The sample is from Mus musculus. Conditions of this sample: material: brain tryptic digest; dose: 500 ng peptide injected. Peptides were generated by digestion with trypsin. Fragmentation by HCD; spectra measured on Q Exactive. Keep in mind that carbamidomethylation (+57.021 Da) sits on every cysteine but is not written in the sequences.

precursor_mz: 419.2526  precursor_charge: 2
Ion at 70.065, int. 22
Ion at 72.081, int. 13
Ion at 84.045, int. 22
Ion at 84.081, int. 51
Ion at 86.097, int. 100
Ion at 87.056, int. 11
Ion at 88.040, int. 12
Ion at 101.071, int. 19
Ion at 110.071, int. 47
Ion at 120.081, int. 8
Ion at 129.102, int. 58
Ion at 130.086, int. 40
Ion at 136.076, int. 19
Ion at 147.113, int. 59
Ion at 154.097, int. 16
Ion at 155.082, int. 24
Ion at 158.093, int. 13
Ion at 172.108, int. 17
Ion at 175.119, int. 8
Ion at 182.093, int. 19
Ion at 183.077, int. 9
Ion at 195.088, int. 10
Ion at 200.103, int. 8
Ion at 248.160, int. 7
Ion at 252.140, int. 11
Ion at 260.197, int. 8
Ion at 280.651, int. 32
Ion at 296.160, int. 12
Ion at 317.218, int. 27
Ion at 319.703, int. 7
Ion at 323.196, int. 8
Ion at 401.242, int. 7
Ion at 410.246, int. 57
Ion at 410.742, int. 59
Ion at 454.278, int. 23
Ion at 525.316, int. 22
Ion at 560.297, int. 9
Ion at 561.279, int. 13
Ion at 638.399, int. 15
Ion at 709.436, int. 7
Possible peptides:
1. QALAHGLK (firm, 99%)
Calculated mass: 836.4868 Da
Error: +4.5 ppm
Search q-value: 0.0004
Observed mass: 836.491 Da
Peak labels:
147.113 → y1
260.197 → y2
317.218 → y3
454.278 → y4
525.316 → y5
638.399 → y6
319.703 → y6²⁺
709.436 → y7
200.103 → b2
129.102 → y1-H2O
130.086 → y1-NH3
182.093 → b2-H2O
183.077 → b2-NH3
296.160 → b3-NH3
252.140 → b5-H2O²⁺
560.297 → b6-H2O
561.279 → b6-NH3
280.651 → b6-H2O²⁺
101.071 → a1
172.108 → a2
410.246 → parent-H2O²⁺
410.742 → parent-NH3²⁺
195.088 → internal HG
84.045 → immonium Q-NH3
84.081 → immonium K-NH3
86.097 → immonium L/I
110.071 → immonium H